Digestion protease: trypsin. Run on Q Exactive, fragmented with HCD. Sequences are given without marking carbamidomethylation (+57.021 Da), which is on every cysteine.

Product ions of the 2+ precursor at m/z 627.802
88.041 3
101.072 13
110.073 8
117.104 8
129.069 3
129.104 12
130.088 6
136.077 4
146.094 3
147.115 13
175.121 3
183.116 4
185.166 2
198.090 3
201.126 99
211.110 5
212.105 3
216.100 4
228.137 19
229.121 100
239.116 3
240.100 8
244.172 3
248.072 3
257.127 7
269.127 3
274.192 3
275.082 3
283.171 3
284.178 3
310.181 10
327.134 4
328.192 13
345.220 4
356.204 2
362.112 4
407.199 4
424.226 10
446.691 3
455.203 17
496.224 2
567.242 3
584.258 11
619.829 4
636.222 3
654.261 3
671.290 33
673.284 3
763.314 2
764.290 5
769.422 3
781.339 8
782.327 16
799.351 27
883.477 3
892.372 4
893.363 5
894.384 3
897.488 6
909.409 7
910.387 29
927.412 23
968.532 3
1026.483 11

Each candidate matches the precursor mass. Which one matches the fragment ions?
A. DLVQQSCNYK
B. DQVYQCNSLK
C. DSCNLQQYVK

A fits best. b and y ions matched: 10 for A, 1 for B and 1 for C.

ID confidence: near certain, 99%
Peak annotations:
88.041	a1
101.072	Imm-Q
129.104	y1-H2O
130.088	y1-NH3
136.077	Imm-Y
147.115	y1
198.090	internal-QS-H2O
201.126	a2
211.110	b2-H2O
216.100	internal-QS
228.137	internal-VQ
229.121	b2
248.072	internal-SC
257.127	internal-QQ
275.082	internal-CN
310.181	y2
328.192	b3
407.199	y3-NH3
424.226	y3
455.203	y7-H2O^2
584.258	y4
654.261	y5-NH3
671.290	y5
781.339	y6-H2O
782.327	y6-NH3
799.351	y6
909.409	y7-H2O
910.387	y7-NH3
927.412	y7
1026.483	y8